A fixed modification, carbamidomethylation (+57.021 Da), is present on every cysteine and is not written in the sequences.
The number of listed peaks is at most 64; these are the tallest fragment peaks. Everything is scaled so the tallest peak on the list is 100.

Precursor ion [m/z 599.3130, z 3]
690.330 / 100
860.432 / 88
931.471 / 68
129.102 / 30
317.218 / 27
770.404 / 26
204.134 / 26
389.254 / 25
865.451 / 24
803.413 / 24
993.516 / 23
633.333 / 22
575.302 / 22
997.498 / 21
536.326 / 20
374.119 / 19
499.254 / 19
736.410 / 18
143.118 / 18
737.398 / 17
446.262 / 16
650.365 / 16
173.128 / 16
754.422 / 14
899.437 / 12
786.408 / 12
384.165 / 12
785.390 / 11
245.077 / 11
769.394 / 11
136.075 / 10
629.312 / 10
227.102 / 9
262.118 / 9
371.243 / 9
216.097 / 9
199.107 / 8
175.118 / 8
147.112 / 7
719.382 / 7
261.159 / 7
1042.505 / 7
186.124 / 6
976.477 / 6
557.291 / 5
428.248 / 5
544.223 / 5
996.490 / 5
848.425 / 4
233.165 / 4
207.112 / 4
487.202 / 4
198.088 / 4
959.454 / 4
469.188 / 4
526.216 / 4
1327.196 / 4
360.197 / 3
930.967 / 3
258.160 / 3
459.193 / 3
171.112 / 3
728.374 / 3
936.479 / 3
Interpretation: KFIFNSQAGIDEELGK
Estimated probability: 99%
Runners-up: none
Mods: none | Theoretical neutral mass: 1794.9152 Da | Share of listed intensity explained: 73% | Bonds covered: 13 of 15 | Protein: Kinase (SMACR_01035, A0A8S8ZUU4) | Residues: 233-248 | Protein's organism: Sordaria macrospora | Observed mass: 1794.917 Da | Order taken from the database: K1-I3
Interpreted peaks:
- y1 +K, 147.112
- y2 +G, 204.134
- y3 +L, 317.218
- y4 +E, 446.262
- y5 +E, 575.302
- y6 +D, 690.330
- y7 +I, 803.413
- y8 +G, 860.432
- y9 +A, 931.471
- b3 +KFI, 389.254
- b4 +F, 536.326
- b5 +N, 650.365
- b6 +S, 737.398
- b7 +Q, 865.451
- b9 +AG, 993.516
- y1-18, 129.102
- y4-18, 428.248
- y5-18, 557.291
- y10-17, 1042.505
- b2-18, 258.160
- b3-18, 371.243
- b3-18^2, 186.124
- b5-17, 633.333
- b6-18, 719.382
- b6-18^2, 360.197
- b7-17, 848.425
- b9-17, 976.477
- internal GI-28, 143.118
- internal GI, 171.112
- internal SQ-18, 198.088
- internal SQ, 216.097
- internal FI-28, 233.165
- internal DE, 245.077
- internal FI, 261.159
- internal FN, 262.118
- internal DEE, 374.119
- internal IDEE, 487.202

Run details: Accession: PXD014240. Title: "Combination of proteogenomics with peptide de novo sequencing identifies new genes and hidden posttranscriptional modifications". The material is from Sordaria macrospora. The sample: strain: R19027 (wild type); genotype: wild type; genome: PRJNA391581; material: mycelium; time: 7 days; medium: BMM liquid medium; method: trypsin digestion, pH 8. Protease for the digest: trypsin.